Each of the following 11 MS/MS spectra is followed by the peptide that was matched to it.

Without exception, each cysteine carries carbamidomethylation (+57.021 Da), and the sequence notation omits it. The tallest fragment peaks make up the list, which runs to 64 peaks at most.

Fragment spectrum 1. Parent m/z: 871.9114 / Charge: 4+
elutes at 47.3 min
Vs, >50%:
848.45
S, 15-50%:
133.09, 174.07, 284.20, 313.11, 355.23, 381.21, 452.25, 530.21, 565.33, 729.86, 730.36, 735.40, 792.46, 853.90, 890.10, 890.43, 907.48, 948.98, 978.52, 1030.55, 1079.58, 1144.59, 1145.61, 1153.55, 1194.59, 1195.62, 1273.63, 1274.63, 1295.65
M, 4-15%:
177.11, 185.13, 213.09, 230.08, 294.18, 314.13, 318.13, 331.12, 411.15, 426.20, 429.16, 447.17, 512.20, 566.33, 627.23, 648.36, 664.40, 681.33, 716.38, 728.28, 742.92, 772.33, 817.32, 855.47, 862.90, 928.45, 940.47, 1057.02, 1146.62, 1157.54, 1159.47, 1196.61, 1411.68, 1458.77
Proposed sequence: [Carbamyl]-SGLVTFQAFIDFMSRETTDTDTADQVIASFK
Match confidence: highly likely
Other possibilities: none
Molecular formula: C153H234N38O53S
Theoretical neutral mass: 3483.6504 Da
Precursor mass error: -9.7 ppm
Taxon: Homo sapiens
Interpreted peaks:
| m/z | ion |
|---|---|
| 284.20 | internal VIA |
| 294.18 | y2 |
| 318.13 | internal TTD |
| 381.21 | y3 |
| 447.17 | internal ETTD |
| 452.25 | y4 |
| 565.33 | y5 |
| 664.40 | y6 |
| 792.46 | y7 |
| 862.90 | y16-NH3^2 |
| 907.48 | y8 |
| 978.52 | y9 |
| 1079.58 | y10 |
| 1194.59 | y11 |
| 1295.65 | y12 |

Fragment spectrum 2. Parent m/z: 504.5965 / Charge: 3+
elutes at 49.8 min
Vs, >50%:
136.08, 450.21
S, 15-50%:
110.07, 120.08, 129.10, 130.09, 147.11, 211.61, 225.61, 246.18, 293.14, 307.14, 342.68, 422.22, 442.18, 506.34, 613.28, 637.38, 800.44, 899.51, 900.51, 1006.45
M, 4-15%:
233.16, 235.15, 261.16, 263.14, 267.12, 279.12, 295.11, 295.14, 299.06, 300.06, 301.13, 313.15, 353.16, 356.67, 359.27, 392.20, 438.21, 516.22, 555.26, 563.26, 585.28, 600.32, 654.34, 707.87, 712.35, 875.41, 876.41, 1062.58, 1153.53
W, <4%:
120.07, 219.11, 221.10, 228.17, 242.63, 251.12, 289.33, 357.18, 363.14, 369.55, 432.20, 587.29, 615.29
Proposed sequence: PSQHYVYMFLVK
Match confidence: almost certain
Other possibilities: none
Molecular formula: C73H106N16O17S
Theoretical neutral mass: 1510.7643 Da
Precursor mass error: +2.3 ppm
Taxon: Homo sapiens
Interpreted peaks:
| m/z | ion |
|---|---|
| 110.07 | imm H |
| 120.08 | imm F |
| 129.10 | y1-H2O |
| 130.09 | y1-NH3 |
| 136.08 | imm Y |
| 147.11 | y1 |
| 225.61 | b4^2 |
| 228.17 | y2-H2O |
| 233.16 | internal FL-CO |
| 235.15 | internal YV-CO |
| 246.18 | y2 |
| 251.12 | internal MF-CO |
| 261.16 | internal FL |
| 263.14 | internal YV |
| 267.12 | internal YM-CO |
| 279.12 | internal MF |
| 295.11 | internal YM |
| 295.14 | b3-H2O |
| 301.13 | internal HY |
| 307.14 | b5^2 |
| 313.15 | b3 |
| 353.16 | internal SQH |
| 356.67 | b6^2 |
| 359.27 | y3 |
| 392.20 | internal MFL |
| 422.22 | a4 |
| 432.20 | b4-H2O |
| 438.21 | b7^2 |
| 442.18 | internal YMF |
| 450.21 | b4 |
| 506.34 | y4 |
| 516.22 | internal SQHY |
| 555.26 | internal YMFL |
| 563.26 | internal HYVY |
| 585.28 | a5 |
| 600.32 | y9^2 |
| 613.28 | b5 |
| 637.38 | y5 |
| 707.87 | y11^2 |
| 712.35 | b6 |
| 800.44 | y6 |
| 875.41 | b7 |
| 899.51 | y7 |
| 900.51 | y7 M+1 |
| 1006.45 | b8 |
| 1062.58 | y8 |
| 1153.53 | b9 |

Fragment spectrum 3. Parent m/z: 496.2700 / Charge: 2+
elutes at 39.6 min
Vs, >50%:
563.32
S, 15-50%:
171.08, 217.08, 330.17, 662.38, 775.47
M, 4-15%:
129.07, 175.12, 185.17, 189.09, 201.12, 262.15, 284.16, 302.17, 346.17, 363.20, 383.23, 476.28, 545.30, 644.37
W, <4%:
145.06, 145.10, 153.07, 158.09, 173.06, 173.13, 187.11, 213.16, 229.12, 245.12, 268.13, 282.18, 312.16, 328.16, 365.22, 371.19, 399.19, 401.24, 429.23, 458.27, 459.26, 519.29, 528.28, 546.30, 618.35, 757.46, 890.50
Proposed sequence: TDLVSLTSR
Match confidence: highly likely
Other possibilities: none
Molecular formula: C41H74N12O16
Theoretical neutral mass: 990.5346 Da
Precursor mass error: -9.2 ppm
Taxon: Homo sapiens
Interpreted peaks:
| m/z | ion |
|---|---|
| 158.09 | y1-NH3 |
| 173.13 | internal SL-CO |
| 175.12 | y1 |
| 185.17 | internal LV-CO |
| 187.11 | internal VS |
| 189.09 | a2 |
| 201.12 | internal SL |
| 213.16 | internal LV |
| 217.08 | b2 |
| 229.12 | internal DL |
| 245.12 | y2-NH3 |
| 262.15 | y2 |
| 302.17 | a3 |
| 312.16 | b3-H2O |
| 330.17 | b3 |
| 346.17 | y3-NH3 |
| 363.20 | y3 |
| 401.24 | a4 |
| 429.23 | b4 |
| 458.27 | y4-H2O |
| 459.26 | y4-NH3 |
| 476.28 | y4 |
| 545.30 | y5-H2O |
| 563.32 | y5 |
| 644.37 | y6-H2O |
| 662.38 | y6 |
| 757.46 | y7-H2O |
| 775.47 | y7 |
| 890.50 | y8 |

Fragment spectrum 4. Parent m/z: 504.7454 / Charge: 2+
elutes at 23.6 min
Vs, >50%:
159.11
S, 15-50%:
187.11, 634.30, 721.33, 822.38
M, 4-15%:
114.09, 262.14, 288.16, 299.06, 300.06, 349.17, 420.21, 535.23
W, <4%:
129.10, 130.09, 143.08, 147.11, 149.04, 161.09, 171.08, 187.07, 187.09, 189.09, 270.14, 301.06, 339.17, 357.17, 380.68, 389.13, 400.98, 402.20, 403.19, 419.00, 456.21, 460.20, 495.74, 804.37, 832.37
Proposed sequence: SVTSVDASDK
Match confidence: almost certain
Other possibilities: none
Molecular formula: C40H69N11O19
Theoretical neutral mass: 1007.4771 Da
Precursor mass error: -0.9 ppm
Taxon: Homo sapiens
Interpreted peaks:
| m/z | ion |
|---|---|
| 129.10 | y1-H2O |
| 130.09 | y1-NH3 |
| 147.11 | y1 |
| 159.11 | a2 |
| 161.09 | internal TS-CO |
| 171.08 | internal TS-H2O |
| 187.07 | internal DA |
| 187.11 | b2 |
| 189.09 | internal TS |
| 262.14 | y2 |
| 270.14 | b3-H2O |
| 288.16 | b3 |
| 349.17 | y3 |
| 357.17 | b4-H2O |
| 389.13 | internal DASD |
| 402.20 | y4-H2O |
| 420.21 | y4 |
| 495.74 | precursor-H2O^2 |
| 535.23 | y5 |
| 634.30 | y6 |
| 721.33 | y7 |
| 804.37 | y8-H2O |
| 822.38 | y8 |

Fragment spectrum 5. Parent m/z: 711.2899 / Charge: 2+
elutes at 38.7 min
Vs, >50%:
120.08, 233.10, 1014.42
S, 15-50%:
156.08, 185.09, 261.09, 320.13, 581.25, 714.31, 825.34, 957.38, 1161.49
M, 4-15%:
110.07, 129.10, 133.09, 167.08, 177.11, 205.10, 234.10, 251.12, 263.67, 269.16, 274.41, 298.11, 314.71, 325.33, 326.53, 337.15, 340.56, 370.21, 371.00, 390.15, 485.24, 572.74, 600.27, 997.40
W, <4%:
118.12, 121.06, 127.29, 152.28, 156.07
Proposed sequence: EMFGDQNDDTLH
Match confidence: almost certain
Other possibilities: none
Molecular formula: C58H84N16O24S
Theoretical neutral mass: 1420.5565 Da
Precursor mass error: +6.1 ppm
Taxon: Homo sapiens
Interpreted peaks:
| m/z | ion |
|---|---|
| 110.07 | imm H |
| 120.08 | imm F |
| 156.08 | y1 |
| 205.10 | internal FG |
| 233.10 | a2 |
| 261.09 | b2 |
| 269.16 | y2 |
| 320.13 | internal FGD |
| 370.21 | y3 |
| 390.15 | b3-H2O |
| 485.24 | y4 |
| 572.74 | y10-NH3^2 |
| 581.25 | y10^2 |
| 600.27 | y5 |
| 714.31 | y6 |
| 825.34 | y7-NH3 |
| 957.38 | y8 |
| 997.40 | y9-NH3 |
| 1014.42 | y9 |
| 1161.49 | y10 |

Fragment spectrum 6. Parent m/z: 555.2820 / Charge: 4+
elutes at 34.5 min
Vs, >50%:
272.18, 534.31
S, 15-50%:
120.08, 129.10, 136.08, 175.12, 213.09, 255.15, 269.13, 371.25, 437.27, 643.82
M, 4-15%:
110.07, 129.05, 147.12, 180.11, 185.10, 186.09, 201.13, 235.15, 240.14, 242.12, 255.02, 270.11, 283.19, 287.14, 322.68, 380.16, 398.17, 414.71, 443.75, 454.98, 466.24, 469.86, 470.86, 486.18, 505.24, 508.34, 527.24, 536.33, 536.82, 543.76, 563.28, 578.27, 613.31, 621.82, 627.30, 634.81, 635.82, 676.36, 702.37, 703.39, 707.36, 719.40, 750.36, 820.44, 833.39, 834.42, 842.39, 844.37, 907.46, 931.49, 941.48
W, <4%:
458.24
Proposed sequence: LVYETTDKHLSPDGQYVPR
Match confidence: highly likely
Other possibilities: none
Molecular formula: C99H152N26O32
Theoretical neutral mass: 2217.1066 Da
Precursor mass error: -3.5 ppm
Taxon: Homo sapiens
Interpreted peaks:
| m/z | ion |
|---|---|
| 110.07 | imm H |
| 136.08 | imm Y |
| 175.12 | y1 |
| 255.15 | y2-NH3 |
| 270.11 | internal PDG |
| 272.18 | y2 |
| 371.25 | y3 |
| 398.17 | internal PDGQ |
| 466.24 | y8^2 |
| 534.31 | y4 |
| 635.82 | b11-NH3^2 |
| 702.37 | y6-NH3 |
| 707.36 | b6 |
| 719.40 | y6 |
| 750.36 | b13^2 |
| 834.42 | y7 |
| 931.49 | y8 |

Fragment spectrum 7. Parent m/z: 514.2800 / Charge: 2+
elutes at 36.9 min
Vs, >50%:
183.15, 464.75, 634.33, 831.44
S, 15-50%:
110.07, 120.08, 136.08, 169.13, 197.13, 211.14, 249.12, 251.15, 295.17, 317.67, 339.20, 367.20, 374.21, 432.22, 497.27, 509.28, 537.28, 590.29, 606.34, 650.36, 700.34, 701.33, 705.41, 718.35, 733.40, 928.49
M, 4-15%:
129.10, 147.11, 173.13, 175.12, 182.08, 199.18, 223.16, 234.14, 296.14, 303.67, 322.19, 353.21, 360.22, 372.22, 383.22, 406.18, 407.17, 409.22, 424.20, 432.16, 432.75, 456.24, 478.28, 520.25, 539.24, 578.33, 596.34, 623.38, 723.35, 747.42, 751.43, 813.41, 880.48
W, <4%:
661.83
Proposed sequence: VPLQSAHLY
Match confidence: almost certain
Other possibilities: none
Molecular formula: C48H74N12O13
Theoretical neutral mass: 1026.5498 Da
Precursor mass error: -4.3 ppm
Taxon: Homo sapiens
Interpreted peaks:
| m/z | ion |
|---|---|
| 110.07 | imm H |
| 136.08 | imm Y |
| 169.13 | a2 |
| 182.08 | y1 |
| 183.15 | internal PL-CO |
| 197.13 | b2 |
| 211.14 | internal PL |
| 223.16 | internal HL-CO |
| 251.15 | internal HL |
| 295.17 | y2 |
| 296.14 | internal SAH |
| 322.19 | internal AHL |
| 339.20 | internal PLQ |
| 367.20 | b7^2 |
| 409.22 | internal SAHL |
| 424.20 | internal QSAH |
| 432.22 | y3 |
| 456.24 | y8-NH3^2 |
| 464.75 | y8^2 |
| 497.27 | internal PLQSA |
| 578.33 | b6-H2O |
| 590.29 | y5 |
| 596.34 | b6 |
| 634.33 | internal PLQSAH |
| 700.34 | y6-H2O |
| 701.33 | y6-NH3 |
| 705.41 | a7 |
| 718.35 | y6 |
| 733.40 | b7 |
| 831.44 | y7 |
| 928.49 | y8 |

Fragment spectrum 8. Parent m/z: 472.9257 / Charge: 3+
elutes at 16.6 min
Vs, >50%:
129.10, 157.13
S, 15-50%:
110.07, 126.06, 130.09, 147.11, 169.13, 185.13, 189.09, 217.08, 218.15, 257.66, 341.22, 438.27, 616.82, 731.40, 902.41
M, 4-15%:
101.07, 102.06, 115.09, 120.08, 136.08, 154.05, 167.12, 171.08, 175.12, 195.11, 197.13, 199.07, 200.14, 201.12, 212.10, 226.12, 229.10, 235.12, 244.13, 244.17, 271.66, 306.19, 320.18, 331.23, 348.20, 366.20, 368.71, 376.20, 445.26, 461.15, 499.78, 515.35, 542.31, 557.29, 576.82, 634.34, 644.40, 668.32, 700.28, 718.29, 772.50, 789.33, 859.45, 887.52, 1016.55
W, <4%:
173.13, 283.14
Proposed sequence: ALSEEDKEALIAK
Match confidence: almost certain
Other possibilities: none
Molecular formula: C61H105N15O23
Theoretical neutral mass: 1415.7508 Da
Precursor mass error: +3.2 ppm
Taxon: Homo sapiens
Interpreted peaks:
| m/z | ion |
|---|---|
| 102.06 | imm E |
| 129.10 | y1-H2O |
| 130.09 | y1-NH3 |
| 147.11 | y1 |
| 157.13 | a2 |
| 167.12 | b2-H2O |
| 185.13 | b2 |
| 200.14 | y2-H2O |
| 201.12 | y2-NH3 |
| 218.15 | y2 |
| 244.17 | a3 |
| 331.23 | y3 |
| 461.15 | internal SEED |
| 499.78 | y9-H2O^2 |
| 515.35 | y5 |
| 616.82 | y11^2 |
| 644.40 | y6 |
| 772.50 | y7 |
| 887.52 | y8 |
| 902.41 | b8 |
Likely also present: PLHPPPPPPVQPPQHPR (4+, m/z 472.76): y1 175.12, b3 348.20, b4 445.26, b5 542.31, y5 634.34, y6 731.40, y7 859.45

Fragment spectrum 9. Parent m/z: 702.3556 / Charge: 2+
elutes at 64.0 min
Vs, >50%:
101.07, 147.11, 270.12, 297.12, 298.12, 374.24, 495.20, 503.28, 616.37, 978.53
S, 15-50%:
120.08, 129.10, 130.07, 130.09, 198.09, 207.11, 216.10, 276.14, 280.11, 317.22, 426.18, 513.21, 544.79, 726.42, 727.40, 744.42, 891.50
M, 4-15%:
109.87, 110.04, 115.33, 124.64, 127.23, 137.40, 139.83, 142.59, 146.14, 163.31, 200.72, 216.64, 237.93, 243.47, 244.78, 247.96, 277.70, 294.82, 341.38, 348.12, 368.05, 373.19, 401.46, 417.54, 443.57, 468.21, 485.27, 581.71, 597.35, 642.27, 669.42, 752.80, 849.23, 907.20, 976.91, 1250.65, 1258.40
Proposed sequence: [Gln->pyro-Glu]-QWQSFQLEGGLK
Match confidence: almost certain
Other possibilities: none
Molecular formula: C65H94N16O19
Theoretical neutral mass: 1402.6881 Da
Precursor mass error: +6.1 ppm
Taxon: Homo sapiens
Interpreted peaks:
| m/z | ion |
|---|---|
| 101.07 | imm Q |
| 120.08 | imm F |
| 129.10 | y1-H2O |
| 130.09 | y1-NH3 |
| 147.11 | y1 |
| 198.09 | internal QS-H2O |
| 216.10 | internal QS |
| 270.12 | a2 |
| 276.14 | internal FQ |
| 280.11 | b2-H2O |
| 298.12 | b2 |
| 317.22 | y3 |
| 374.24 | y4 |
| 426.18 | b3 |
| 495.20 | b4-H2O |
| 503.28 | y5 |
| 513.21 | b4 |
| 544.79 | y10-H2O^2 |
| 616.37 | y6 |
| 642.27 | b5-H2O |
| 726.42 | y7-H2O |
| 727.40 | y7-NH3 |
| 744.42 | y7 |
| 891.50 | y8 |
| 978.53 | y9 |

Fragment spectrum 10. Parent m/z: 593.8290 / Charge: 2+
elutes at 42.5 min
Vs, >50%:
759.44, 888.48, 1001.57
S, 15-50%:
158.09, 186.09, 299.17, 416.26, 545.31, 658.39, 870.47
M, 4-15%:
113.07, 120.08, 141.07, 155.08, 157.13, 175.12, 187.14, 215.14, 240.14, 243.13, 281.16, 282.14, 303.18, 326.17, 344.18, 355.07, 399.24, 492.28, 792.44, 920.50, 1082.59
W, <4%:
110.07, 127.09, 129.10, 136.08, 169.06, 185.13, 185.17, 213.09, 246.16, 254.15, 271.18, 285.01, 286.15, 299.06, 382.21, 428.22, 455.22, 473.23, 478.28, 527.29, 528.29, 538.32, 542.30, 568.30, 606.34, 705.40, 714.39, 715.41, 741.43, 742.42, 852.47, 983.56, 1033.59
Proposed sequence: NALETLELGAR
Match confidence: almost certain
Other possibilities: none
Molecular formula: C50H87N15O18
Theoretical neutral mass: 1185.6354 Da
Precursor mass error: +6.8 ppm
Taxon: Homo sapiens
Interpreted peaks:
| m/z | ion |
|---|---|
| 157.13 | internal AL-CO |
| 158.09 | a2 |
| 169.06 | b2-NH3 |
| 175.12 | y1 |
| 185.13 | internal AL |
| 186.09 | b2 |
| 187.14 | internal TL-CO |
| 215.14 | internal TL |
| 243.13 | internal LE |
| 246.16 | y2 |
| 271.18 | a3 |
| 281.16 | b3-H2O |
| 282.14 | b3-NH3 |
| 286.15 | y3-NH3 |
| 299.17 | b3 |
| 303.18 | y3 |
| 326.17 | internal LET-H2O |
| 344.18 | internal LET |
| 399.24 | y4-NH3 |
| 416.26 | y4 |
| 428.22 | b4 |
| 473.23 | internal ETLE |
| 492.28 | y9-H2O^2 |
| 527.29 | y5-H2O |
| 528.29 | y10-NH3^2 |
| 545.31 | y5 |
| 658.39 | y6 |
| 741.43 | y7-H2O |
| 759.44 | y7 |
| 870.47 | y8-H2O |
| 888.48 | y8 |
| 983.56 | y9-H2O |
| 1001.57 | y9 |

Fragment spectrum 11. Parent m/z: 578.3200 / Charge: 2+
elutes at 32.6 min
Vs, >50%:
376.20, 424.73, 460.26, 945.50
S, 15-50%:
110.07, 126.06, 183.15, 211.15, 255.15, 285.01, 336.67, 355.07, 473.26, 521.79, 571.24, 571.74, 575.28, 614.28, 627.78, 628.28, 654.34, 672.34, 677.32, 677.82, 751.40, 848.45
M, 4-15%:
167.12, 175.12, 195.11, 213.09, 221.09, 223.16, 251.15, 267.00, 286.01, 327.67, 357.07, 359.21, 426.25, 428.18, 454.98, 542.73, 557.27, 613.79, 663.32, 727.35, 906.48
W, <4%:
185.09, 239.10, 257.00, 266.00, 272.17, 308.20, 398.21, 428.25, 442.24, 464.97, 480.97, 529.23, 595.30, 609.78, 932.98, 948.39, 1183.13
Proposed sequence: LPPPPPMPGPR
Match confidence: highly likely
Other possibilities: none
Molecular formula: C54H86N14O12S
Theoretical neutral mass: 1154.6270 Da
Precursor mass error: -1.4 ppm
Taxon: Homo sapiens
Interpreted peaks:
| m/z | ion |
|---|---|
| 167.12 | internal PP-CO |
| 175.12 | y1 |
| 183.15 | a2 |
| 195.11 | internal PP |
| 211.15 | b2 |
| 255.15 | y2-NH3 |
| 272.17 | y2 |
| 308.20 | b3 |
| 376.20 | y7^2 |
| 424.73 | y8^2 |
| 426.25 | y4 |
| 473.26 | y9^2 |
| 521.79 | y10^2 |
| 654.34 | y6 |
| 751.40 | y7 |
| 848.45 | y8 |
| 945.50 | y9 |

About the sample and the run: The specimen is from Homo sapiens. These are HCD spectra.